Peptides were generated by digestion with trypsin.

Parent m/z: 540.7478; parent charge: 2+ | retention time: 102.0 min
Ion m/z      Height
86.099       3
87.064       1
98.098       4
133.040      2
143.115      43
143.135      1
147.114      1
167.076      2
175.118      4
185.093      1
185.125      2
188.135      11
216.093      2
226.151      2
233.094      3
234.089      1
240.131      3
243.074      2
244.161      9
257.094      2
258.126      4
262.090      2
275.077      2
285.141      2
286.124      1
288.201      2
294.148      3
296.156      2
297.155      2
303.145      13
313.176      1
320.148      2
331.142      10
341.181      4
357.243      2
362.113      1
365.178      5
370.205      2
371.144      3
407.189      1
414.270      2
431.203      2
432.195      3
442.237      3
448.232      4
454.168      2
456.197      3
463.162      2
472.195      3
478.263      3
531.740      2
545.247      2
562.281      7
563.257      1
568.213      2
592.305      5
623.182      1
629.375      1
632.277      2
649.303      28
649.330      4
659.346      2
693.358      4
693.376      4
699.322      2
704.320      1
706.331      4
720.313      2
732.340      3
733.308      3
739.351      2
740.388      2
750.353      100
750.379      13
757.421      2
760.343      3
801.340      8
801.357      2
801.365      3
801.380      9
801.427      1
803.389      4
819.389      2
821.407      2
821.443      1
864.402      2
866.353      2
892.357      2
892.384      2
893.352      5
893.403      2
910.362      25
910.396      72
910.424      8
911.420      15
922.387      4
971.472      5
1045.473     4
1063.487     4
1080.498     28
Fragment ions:
y1: 175.118
y2: 288.201
y3: 448.232
y5: 649.303
y6: 750.353
b2: 331.142
y3-NH3: 431.203
y4-NH3: 545.247
y5-NH3: 632.277
y6-H2O: 732.340
y7-NH3: 893.352
a2: 303.145
precursor-H2O 2+: 531.740
int(SNC[Carbamidomethyl]): 362.113
int(C[Carbamidomethyl]TSN): 463.162
Peptide: [Carbamidomethyl]-IC[Carbamidomethyl]TSNC[Carbamidomethyl]IR (0.85)
Mods: carbamidomethylation on the N-terminus, carbamidomethylation on C2 and carbamidomethylation on C6
Formula: C41H73N15O15S2
Calculated mass: 1079.4852 Da
Precursor error: -3.8 ppm
Share of listed intensity explained: 30%
Source protein: NADH-quinone oxidoreductase subunit I (nuoI, O25858)
Protein positions: 91-98
Species: Helicobacter pylori